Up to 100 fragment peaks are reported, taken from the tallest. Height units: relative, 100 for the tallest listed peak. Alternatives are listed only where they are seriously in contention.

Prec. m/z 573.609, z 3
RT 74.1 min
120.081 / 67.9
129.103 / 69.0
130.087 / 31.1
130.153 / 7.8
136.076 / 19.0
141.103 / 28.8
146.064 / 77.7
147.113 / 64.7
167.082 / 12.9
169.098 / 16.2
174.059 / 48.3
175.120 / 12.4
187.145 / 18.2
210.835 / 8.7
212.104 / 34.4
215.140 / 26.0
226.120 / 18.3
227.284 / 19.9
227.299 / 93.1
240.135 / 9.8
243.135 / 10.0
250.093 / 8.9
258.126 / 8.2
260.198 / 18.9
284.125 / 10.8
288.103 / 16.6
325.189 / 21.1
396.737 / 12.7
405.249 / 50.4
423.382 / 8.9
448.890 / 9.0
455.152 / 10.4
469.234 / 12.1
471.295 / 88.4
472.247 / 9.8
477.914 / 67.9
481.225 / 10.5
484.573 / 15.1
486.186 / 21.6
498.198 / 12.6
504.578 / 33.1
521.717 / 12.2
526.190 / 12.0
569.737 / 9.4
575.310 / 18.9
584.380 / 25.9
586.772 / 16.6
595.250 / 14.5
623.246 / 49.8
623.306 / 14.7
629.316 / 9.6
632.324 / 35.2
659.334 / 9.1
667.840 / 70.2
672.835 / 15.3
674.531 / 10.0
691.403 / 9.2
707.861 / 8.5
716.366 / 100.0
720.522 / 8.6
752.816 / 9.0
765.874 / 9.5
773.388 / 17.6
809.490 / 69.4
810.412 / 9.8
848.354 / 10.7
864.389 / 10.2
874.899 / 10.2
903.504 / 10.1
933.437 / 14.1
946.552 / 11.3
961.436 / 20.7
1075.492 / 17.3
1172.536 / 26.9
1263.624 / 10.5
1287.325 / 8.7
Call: (ac)-MNPADSDHPQLPNIK (very strong, 99%)
Share of listed intensity explained: 60%; Backbone bonds with an ion: 10 of 14; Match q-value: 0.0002; Neutral mass: 1717.805 Da
Peak assignments: {"129.103": "y1-H2O", "130.087": "y1-NH3", "141.103": "int(PA-CO)", "146.064": "a1", "147.113": "y1", "169.098": "int(PA)", "174.059": "b1", "212.104": "int(NP)", "226.120": "int(PQ)", "260.198": "y2", "284.125": "int(PAD)", "288.103": "b2", "325.189": "int(LPN)", "396.737": "y7-NH3 2+", "405.249": "y7 2+", "455.152": "int(DSDH)", "471.295": "y4", "477.914": "y13 3+", "486.186": "int(PADSD)", "584.380": "y5", "623.246": "int(PADSDH)", "632.324": "y11 2+", "659.334": "y12-NH3 2+", "667.840": "y12 2+", "707.861": "y13-NH3 2+", "716.366": "y13 2+", "773.388": "y14 2+", "809.490": "y7", "946.552": "y8", "1263.624": "y11"}

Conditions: The sample comes from Arabidopsis thaliana. Sample details: strain: Col-0; material: seedlings, 7-day-old; extract: streptavidin pull-down of biotinylated proteins, on-bead trypsin digest. The peptides come from proteins digested with trypsin. Mass spectrometer Orbitrap Exploris 480, fragmentation HCD.